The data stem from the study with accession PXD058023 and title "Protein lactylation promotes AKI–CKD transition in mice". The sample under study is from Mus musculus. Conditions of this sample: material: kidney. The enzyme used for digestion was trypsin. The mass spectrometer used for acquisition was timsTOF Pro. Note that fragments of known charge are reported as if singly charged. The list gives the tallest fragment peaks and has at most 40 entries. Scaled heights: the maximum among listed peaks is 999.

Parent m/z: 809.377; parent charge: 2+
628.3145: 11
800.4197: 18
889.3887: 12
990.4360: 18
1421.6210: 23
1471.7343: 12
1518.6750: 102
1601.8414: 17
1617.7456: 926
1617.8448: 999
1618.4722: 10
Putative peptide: VPC[Carbamidomethyl]GK[hydroxyisobutyryl]TYC[Carbamidomethyl]YDLR
Reliability: 0.40
Explained peaks: 628.31 b5, 889.39 y6, 990.44 y7, 1421.62 y10, 1518.68 y11, 1617.75 prec